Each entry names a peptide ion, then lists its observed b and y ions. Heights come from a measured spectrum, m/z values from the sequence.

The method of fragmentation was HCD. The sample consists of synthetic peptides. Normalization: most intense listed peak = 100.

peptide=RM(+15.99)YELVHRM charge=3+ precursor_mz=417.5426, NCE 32
150.058 5 y1+
222.113 20 y3++
271.647 9 y4++
298.628 3 b4++
304.144 14 b2+
306.159 13 y2+
328.189 3 y5++
443.218 100 y3+
467.207 31 b3+
542.287 66 y4+
551.285 1 b8++
596.250 58 b4+
655.371 25 y5+
709.334 26 b5+
784.413 4 y6+
808.402 2 b6+

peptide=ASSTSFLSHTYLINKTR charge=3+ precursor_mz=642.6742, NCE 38
159.076 46 b2+
175.119 56 y1+
276.167 17 y2+
316.198 3 y5++
404.262 13 y3+
504.795 6 y8++
518.305 59 y4+
573.325 36 y9++
616.841 32 y10++
631.389 50 y5+
673.383 19 y11++
744.473 51 y6+
746.917 19 y12++
790.433 26 y13++
840.957 10 y14++
884.473 12 y15++
907.536 77 y7+
1008.584 100 y8+
1145.643 38 y9+
1232.675 52 y10+
1345.759 11 y11+
1579.859 3 y13+

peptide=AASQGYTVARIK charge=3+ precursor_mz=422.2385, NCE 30
143.081 51 b2+
147.113 10 y1+
230.114 4 b3+
244.171 3 y4++
260.197 4 y2+
293.705 5 y5++
344.229 14 y6++
416.298 13 y3+
425.761 6 y7++
454.272 29 y8++
487.335 79 y4+
518.301 11 y9++
561.817 39 y10++
586.404 53 y5+
597.336 14 y11++
687.451 90 y6+
850.515 23 y7+
907.536 100 y8+
1035.595 1 y9+